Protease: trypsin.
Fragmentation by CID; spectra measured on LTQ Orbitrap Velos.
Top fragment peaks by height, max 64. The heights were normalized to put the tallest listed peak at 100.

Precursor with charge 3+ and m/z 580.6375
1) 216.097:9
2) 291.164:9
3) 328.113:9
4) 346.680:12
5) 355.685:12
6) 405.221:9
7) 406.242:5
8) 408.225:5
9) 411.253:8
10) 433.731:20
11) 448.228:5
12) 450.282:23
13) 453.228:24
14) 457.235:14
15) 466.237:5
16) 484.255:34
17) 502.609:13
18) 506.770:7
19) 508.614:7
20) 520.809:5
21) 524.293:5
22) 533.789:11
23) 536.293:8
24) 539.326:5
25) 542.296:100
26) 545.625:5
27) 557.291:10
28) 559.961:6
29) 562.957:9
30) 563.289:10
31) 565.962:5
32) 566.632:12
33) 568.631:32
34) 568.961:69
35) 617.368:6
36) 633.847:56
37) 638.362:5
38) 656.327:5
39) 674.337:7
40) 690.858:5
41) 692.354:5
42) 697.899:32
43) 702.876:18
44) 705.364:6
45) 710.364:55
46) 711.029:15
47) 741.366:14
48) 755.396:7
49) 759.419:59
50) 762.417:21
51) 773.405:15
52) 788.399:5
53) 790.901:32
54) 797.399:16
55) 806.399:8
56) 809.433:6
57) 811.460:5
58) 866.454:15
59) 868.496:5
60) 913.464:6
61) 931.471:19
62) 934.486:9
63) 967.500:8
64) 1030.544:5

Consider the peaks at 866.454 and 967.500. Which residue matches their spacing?
Delta = 101.046; match: threonine (T) (residue mass 101.048).

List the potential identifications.
DTQ[Deamidated]KTVVTGVEMFRK
Assignment confidence: 99%

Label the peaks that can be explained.
291.164 -> y4++, 328.113 -> b3-H2O+, 346.680 -> y5-H2O++, 355.685 -> y5++, 405.221 -> y6++, 433.731 -> y7++, 450.282 -> y3+, 457.235 -> b9-H2O++, 466.237 -> b9++, 484.255 -> y8++, 506.770 -> b10-H2O++, 508.614 -> y13+++, 533.789 -> y9++, 542.296 -> y14+++, 633.847 -> y11++, 656.327 -> b6-H2O+, 674.337 -> b6+, 692.354 -> y5-H2O+, 697.899 -> y12++, 710.364 -> y5+, 755.396 -> b7-H2O+, 762.417 -> y13++, 773.405 -> b7+, 788.399 -> b14-H2O++, 797.399 -> b14++, 809.433 -> y6+, 866.454 -> y7+, 913.464 -> b9-H2O+, 931.471 -> b9+, 967.500 -> y8+, 1030.544 -> b10+